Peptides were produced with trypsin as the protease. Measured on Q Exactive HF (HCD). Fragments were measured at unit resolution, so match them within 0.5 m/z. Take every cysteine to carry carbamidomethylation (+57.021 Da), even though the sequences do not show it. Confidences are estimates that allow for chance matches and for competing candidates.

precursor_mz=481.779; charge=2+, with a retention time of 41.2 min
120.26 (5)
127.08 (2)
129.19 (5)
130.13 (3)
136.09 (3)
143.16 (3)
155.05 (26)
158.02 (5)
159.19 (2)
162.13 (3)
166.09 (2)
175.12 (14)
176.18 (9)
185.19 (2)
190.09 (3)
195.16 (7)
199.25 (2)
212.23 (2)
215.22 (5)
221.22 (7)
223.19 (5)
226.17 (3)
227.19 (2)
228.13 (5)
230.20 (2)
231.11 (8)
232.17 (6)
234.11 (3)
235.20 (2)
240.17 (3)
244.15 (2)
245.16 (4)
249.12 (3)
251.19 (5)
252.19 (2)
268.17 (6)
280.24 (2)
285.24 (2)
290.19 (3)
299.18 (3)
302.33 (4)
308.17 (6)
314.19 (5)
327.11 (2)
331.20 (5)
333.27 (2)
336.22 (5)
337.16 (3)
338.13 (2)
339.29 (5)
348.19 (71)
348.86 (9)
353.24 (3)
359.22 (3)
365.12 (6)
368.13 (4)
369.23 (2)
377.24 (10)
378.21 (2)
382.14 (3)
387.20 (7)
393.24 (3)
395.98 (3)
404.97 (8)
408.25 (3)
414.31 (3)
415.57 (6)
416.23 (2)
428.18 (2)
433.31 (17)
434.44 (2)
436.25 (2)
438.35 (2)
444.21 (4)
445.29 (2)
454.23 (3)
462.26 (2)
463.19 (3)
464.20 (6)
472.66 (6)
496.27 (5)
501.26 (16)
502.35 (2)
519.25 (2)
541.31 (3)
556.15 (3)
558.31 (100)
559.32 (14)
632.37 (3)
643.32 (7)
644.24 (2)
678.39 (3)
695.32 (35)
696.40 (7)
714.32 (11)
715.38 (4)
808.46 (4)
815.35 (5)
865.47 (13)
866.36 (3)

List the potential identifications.
PGLHGGIVGR - 99%

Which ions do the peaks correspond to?
127.08 = a2, 155.05 = b2, 158.02 = y1-NH3, 175.12 = y1, 240.17 = a3, 268.17 = b3, 314.19 = y3-NH3, 331.20 = y3, 348.19 = y7++, 377.24 = a4, 387.20 = b4-H2O, 433.31 = y9++, 462.26 = b5, 501.26 = y5, 502.35 = y5 13C, 519.25 = b6, 541.31 = y6-NH3, 558.31 = y6, 559.32 = y6 13C, 632.37 = b7, 678.39 = y7-NH3, 695.32 = y7, 696.40 = y7 13C, 714.32 = b8-NH3, 715.38 = b8-NH3 13C, 808.46 = y8, 865.47 = y9, 866.36 = y9 13C

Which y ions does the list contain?
y1, y3, y5, y6, y7, y8 and y9.